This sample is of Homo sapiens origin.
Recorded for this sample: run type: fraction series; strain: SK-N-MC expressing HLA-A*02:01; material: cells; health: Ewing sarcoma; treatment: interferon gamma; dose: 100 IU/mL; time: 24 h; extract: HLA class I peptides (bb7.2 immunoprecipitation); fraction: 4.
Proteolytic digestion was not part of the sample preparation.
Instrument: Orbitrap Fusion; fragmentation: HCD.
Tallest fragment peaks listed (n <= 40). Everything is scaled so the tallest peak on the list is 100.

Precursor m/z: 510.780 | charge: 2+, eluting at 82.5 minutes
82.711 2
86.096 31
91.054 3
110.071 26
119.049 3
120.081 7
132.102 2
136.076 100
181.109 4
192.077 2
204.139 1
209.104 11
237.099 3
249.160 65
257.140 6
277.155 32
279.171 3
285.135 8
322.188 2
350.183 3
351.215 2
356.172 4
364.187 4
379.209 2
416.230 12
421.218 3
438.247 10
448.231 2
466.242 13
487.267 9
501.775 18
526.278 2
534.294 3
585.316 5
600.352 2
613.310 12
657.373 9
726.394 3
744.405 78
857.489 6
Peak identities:
- 86.096: L/I immonium
- 110.071: H immonium
- 120.081: F immonium
- 132.102: y1
- 136.076: Y immonium
- 181.109: int(AH-CO)
- 209.104: int(AH)
- 249.160: a2
- 257.140: int(HF-CO)
- 277.155: b2
- 279.171: y2
- 285.135: int(HF)
- 322.188: int(IAH)
- 356.172: int(AHF)
- 364.187: b3
- 379.209: int(GIAH)
- 416.230: y3
- 487.267: y4
- 501.775: p-H2O 2+
- 534.294: b5
- 600.352: y5
- 657.373: y6
- 726.394: y7-H2O
- 744.405: y7
- 857.489: y8
Assignment: YLSGIAHFL (prob. 0.99)
Mods: none
Molecular formula: C50H73N11O12
Share of listed intensity explained: 87%
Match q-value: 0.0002
Taxon: Homo sapiens
Neutral mass: 1019.545 Da